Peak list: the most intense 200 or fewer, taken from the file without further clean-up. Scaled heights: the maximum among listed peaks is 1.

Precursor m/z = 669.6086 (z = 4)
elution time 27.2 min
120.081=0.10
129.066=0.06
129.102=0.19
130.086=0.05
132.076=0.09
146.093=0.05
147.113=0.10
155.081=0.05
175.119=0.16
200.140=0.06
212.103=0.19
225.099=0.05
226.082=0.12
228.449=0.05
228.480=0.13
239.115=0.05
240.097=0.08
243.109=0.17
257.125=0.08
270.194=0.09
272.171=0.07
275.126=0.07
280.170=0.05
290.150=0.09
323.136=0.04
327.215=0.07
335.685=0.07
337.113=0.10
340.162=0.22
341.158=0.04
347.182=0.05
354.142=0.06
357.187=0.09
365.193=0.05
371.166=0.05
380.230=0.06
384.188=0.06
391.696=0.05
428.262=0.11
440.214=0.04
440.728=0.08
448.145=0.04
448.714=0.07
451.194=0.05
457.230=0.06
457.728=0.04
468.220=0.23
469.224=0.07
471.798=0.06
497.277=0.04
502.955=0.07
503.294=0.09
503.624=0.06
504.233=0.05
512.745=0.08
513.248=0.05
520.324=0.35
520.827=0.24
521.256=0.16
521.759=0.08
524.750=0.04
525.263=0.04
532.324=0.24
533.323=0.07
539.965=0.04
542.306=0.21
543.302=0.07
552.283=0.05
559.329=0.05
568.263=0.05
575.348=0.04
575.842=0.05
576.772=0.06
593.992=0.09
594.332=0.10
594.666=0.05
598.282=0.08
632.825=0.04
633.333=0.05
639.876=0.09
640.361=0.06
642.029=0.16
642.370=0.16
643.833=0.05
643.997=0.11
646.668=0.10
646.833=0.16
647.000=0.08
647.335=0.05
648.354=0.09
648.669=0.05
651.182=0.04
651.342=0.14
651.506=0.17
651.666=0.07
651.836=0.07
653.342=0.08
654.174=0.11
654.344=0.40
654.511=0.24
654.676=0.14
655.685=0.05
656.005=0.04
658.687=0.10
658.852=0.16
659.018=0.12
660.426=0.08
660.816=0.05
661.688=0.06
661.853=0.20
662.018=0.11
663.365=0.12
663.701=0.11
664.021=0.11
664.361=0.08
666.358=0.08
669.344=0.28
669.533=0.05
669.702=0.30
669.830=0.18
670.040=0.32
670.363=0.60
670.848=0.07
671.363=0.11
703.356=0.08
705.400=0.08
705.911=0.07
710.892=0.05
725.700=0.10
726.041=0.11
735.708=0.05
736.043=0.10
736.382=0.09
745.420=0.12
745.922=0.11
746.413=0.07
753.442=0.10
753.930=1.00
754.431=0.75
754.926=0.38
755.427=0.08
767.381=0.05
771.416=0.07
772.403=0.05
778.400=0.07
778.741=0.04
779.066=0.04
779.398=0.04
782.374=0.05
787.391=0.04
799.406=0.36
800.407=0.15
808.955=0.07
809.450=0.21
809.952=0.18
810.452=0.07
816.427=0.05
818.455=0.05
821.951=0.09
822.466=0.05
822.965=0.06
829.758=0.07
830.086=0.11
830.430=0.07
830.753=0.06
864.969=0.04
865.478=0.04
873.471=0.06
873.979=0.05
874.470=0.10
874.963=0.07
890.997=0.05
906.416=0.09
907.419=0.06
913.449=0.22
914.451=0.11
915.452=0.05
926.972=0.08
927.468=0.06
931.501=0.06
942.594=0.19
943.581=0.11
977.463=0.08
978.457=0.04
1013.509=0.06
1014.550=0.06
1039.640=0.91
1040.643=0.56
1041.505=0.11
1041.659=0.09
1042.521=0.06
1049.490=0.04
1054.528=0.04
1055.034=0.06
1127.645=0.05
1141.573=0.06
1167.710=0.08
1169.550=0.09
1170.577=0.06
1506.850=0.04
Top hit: RLGTNQENQQPNQQPPGKKPFLR
Conf.: high, 99%
Calculated mass: 2674.4052 Da | Backbone bonds with an ion: 16 of 22 | Protein: Kinesin-like protein KIF20A (KIF20A, O95235) | Location: 829-851 | Taxon: Homo sapiens | Neutral mass: 2674.405 Da | Residues the ladder does not order: R1-L2, N12-Q13, P16-K18, P20-L22
Fragment annotation:
immonium F	120.081
internal PG	155.081
y1	175.119
internal PN	212.103
internal NQ	243.109
internal QQ	257.125
b2	270.194
b3	327.215
b6++	335.685
internal QPN	340.162
internal NQQ	371.166
internal PPGK	380.230
b7-NH3++	391.696
b4	428.262
b8-NH3++	448.714
b8++	457.230
b8++ iso1	457.728
internal NQQP	468.220
internal NQQP iso1	469.224
y8++	471.798
y13+++	502.955
y13+++ iso1	503.294
y13+++ iso2	503.624
b9-NH3++	512.745
b9-NH3++ iso1	513.248
y9++	520.324
y9++ iso1	520.827
b9++	521.256
b9++ iso1	521.759
y4	532.324
y4 iso1	533.323
b5	542.306
y10-NH3++	575.842
b10-NH3++	576.772
y11-NH3++	639.876
b6-NH3	653.342
y5	660.426
y12++	705.400
y13-NH3++	745.420
y13-NH3++ iso1	745.922
y13++	753.930
y13++ iso1	754.431
y13++ iso2	754.926
y13++ iso3	755.427
a7	771.416
b7-NH3	782.374
b7	799.406
b7 iso1	800.407
y14-NH3++	809.450
y14-NH3++ iso1	809.952
y14-NH3++ iso2	810.452
y15-NH3++	873.471
y15-NH3++ iso1	873.979
b8	913.449
b8 iso1	914.451
b8 iso2	915.452
y8	942.594
a9	1013.509
y9	1039.640
y9 iso1	1040.643
b9	1041.505
a10	1141.573
y10	1167.710
b10	1169.550
y13	1506.850

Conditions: organism=Homo sapiens. The sample: strain: HEK-293T; material: nuclear extract; extract: mNeonGreen-Trap immunoprecipitation. Digestion: trypsin. Fragmentation was carried out by HCD, with Orbitrap Exploris 480 as the instrument.